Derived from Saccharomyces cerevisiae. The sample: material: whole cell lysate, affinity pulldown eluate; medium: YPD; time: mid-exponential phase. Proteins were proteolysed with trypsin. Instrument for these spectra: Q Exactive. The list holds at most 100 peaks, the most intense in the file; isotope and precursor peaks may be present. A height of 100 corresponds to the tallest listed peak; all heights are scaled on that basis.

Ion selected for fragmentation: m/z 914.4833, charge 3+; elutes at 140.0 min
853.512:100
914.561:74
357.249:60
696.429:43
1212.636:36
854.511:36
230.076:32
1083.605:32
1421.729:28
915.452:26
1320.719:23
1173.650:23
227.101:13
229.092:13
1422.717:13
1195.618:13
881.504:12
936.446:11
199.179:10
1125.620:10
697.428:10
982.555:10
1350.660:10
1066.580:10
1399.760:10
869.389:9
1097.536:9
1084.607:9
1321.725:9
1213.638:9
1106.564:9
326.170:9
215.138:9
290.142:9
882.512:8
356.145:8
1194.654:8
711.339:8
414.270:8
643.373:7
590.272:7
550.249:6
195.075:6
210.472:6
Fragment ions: y3 +PLK 357.249, y6 +PEI 696.429, y8 +GQ 881.504, y10 +NA 1066.580, y11 +E 1195.618, y13 +PE 1421.729, b10 1173.650, b11 +F 1320.719, b12-H2O 1399.760, int(PEE) 356.145, y6 iso1 697.428, y8 iso1 882.512, b11 iso1 1321.725
Proposed peptide: KLKVDFVDVEFPEENAGQPEIPLK, 0.90
Modifications: none
Chemical formula: C126H197N29O39
Calculated monoisotopic mass: 2740.4323 Da
Explained intensity: 32%
Bonds covered: 7 of 23
Protein match: Glutamine--fructose-6-phosphate aminotransferase [isomerizing] (GFA1, P14742)
Protein positions: 210-233
Organism: Saccharomyces cerevisiae
Observed mass: 2740.428 Da
Stretches of unproven order: K1-E10, P12-E13, N15-A16, G17-Q18, P19-I21, P22-K24